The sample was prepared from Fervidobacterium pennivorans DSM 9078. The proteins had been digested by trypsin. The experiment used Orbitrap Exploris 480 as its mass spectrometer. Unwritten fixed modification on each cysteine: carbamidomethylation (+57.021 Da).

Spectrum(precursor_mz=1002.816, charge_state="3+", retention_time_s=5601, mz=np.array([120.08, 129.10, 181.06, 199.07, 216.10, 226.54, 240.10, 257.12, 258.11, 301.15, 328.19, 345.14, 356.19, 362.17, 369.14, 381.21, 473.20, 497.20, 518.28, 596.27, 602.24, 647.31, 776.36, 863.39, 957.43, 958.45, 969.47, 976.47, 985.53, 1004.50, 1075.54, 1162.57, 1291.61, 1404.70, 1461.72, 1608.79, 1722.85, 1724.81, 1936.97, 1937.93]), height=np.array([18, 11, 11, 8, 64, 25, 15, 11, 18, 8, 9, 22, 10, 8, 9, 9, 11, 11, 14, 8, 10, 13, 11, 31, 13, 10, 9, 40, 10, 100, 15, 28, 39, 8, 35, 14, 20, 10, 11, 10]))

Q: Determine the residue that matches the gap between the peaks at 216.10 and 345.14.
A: The gap equals 129.04 and corresponds to glutamate (E), which has a residue mass of 129.04.

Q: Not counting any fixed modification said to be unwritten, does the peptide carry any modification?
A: Modifications to report: none.

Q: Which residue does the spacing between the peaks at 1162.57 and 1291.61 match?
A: The gap comes to 129.04. The residue that fits is glutamate (E), residue mass 129.04.

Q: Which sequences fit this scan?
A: SQEQEGAQVIDVNFGIESVLSEEHFSK, probability 0.99

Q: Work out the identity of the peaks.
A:
381.21 y3
518.28 y4
647.31 y5
776.36 y6
863.39 y7
976.47 y8
1075.54 y9
1162.57 y10
1291.61 y11
1404.70 y12
1461.72 y13
1608.79 y14
1722.85 y15
216.10 b2
345.14 b3
473.20 b4
602.24 b5
957.43 b9
129.10 y1-H2O
199.07 b2-NH3
240.10 int(QE-H2O)
257.12 int(GAQ)
258.11 int(QE)
328.19 int(VID)
356.19 int(GAQV)
120.08 immonium F

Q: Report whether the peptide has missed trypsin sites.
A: There are none.

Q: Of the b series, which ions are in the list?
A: b2, b3, b4, b5 and b9.

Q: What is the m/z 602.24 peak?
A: m/z 602.24: b5, the first 5 residues (SQEQE), charge 1+.